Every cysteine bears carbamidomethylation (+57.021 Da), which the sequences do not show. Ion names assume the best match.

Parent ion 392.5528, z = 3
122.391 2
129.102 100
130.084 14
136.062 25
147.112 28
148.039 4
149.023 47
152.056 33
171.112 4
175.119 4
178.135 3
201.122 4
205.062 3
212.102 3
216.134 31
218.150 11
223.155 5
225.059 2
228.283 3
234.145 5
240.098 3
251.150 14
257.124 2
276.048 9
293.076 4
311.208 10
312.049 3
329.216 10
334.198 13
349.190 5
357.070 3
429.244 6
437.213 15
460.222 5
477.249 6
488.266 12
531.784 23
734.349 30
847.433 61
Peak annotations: 147.112 y1 +K, 218.150 y2 +A, 349.190 y3 +M, 477.249 y4 +Q, 734.349 y6 +EQ, 847.433 y7 +L, 488.266 y8++ +K, 531.784 y9++ +S, 201.122 b2 +IS, 329.216 b3 +K, 129.102 y1-H2O, 130.084 y1-NH3, 460.222 y4-NH3, 311.208 b3-H2O
Candidates, best first:
- ISKLEQQMAK (0.99)
Elemental formula: C50H90N14O16S
Calculated monoisotopic mass: 1174.6380 Da
Precursor error: -1.2 ppm
Bonds covered: 8 of 9
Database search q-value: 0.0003
Source protein: Coronin-1C (CORO1C, Q9ULV4)
Residues: 462-471
Species: Homo sapiens
Residues whose order the peaks leave open: E5-Q6

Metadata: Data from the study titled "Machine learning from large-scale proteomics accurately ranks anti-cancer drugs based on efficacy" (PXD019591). The sample material stems from Homo sapiens. Sample conditions: material: cancer cell line. enzyme=trypsin. The spectra were recorded on Q Exactive Plus.